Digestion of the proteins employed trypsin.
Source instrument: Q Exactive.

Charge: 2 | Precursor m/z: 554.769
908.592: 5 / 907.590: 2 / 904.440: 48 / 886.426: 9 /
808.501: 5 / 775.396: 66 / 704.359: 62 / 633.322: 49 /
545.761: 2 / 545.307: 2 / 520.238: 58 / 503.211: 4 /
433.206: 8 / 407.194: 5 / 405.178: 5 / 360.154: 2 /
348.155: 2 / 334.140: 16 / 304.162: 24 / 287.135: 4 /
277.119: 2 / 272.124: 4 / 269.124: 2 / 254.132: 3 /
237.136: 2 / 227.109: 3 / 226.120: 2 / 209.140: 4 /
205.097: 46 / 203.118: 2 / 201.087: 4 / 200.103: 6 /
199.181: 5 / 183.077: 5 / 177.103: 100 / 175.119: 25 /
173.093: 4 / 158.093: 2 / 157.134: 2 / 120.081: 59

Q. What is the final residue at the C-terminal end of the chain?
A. R, arginine.

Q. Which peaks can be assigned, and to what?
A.
m/z 175.119: y1
m/z 304.162: y2
m/z 433.206: y3
m/z 520.238: y4
m/z 633.322: y5
m/z 704.359: y6
m/z 775.396: y7
m/z 904.440: y8
m/z 205.097: b2
m/z 334.140: b3
m/z 405.178: b4
m/z 158.093: y1-17
m/z 287.135: y2-17
m/z 503.211: y4-17
m/z 886.426: y8-18
m/z 177.103: a2
m/z 545.761: precursor-18(2+)
m/z 173.093: internal-EA-28
m/z 183.077: internal-EA-18
m/z 201.087: internal-EA
m/z 272.124: internal-EAA
m/z 277.119: internal-FE
m/z 348.155: internal-FEA
m/z 120.081: Imm-F

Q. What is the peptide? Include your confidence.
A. GFEAALSEER (confidence 99%)

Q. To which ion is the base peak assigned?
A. m/z 177.103: a2, the first 2 residues (GF), charge 1+, minus CO.

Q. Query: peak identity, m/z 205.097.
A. It is b2 at m/z 205.097: the first 2 residues (GF), charge 1+.